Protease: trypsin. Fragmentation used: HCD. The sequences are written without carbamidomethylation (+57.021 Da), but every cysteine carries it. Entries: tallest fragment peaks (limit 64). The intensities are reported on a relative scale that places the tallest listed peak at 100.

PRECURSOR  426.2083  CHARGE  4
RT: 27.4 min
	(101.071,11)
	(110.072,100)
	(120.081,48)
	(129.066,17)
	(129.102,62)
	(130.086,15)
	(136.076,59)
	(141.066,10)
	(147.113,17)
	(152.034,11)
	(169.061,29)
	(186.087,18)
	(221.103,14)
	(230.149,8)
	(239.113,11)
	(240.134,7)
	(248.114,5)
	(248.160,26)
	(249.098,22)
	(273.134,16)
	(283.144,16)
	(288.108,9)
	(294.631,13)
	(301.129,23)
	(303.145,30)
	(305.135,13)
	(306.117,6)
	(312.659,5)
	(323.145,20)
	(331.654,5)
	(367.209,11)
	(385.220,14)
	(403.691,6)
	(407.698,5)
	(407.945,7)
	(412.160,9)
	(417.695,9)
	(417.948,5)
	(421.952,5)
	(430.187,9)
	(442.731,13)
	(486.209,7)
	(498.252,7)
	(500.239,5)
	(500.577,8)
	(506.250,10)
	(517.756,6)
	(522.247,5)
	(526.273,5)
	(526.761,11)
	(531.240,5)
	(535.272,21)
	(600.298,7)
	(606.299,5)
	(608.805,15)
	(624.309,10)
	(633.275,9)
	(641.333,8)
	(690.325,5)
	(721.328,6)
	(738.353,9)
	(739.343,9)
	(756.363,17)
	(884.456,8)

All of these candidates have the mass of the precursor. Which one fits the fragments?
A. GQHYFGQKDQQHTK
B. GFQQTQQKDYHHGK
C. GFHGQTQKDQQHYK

The answer is A. Tally of matched b and y ions: 15 for A, 3 for B and 2 for C.

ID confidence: very strong
Peak labels:
101.071,imm. Q
110.072,imm. H
120.081,imm. F
129.102,y1-H2O
130.086,y1-NH3
136.076,imm. Y
147.113,y1
169.061,b2-NH3
186.087,b2
221.103,internal HT-H2O
230.149,y2-H2O
239.113,internal HT
248.160,y2
273.134,internal HY-CO
301.129,internal HY
305.135,b3-H2O
306.117,b3-NH3
312.659,y5-NH3(2+)
323.145,b3
367.209,y3-H2O
385.220,y3
421.952,precursor-NH3(4+)
442.731,y7(2+)
486.209,b4
498.252,y8-NH3(2+)
506.250,y12(3+)
526.273,y9-H2O(2+)
526.761,y9-NH3(2+)
531.240,b9(2+)
535.272,y9(2+)
600.298,y10-NH3(2+)
608.805,y10(2+)
624.309,y5-NH3
633.275,b5
641.333,y5
738.353,y6-H2O
739.343,y6-NH3
756.363,y6
884.456,y7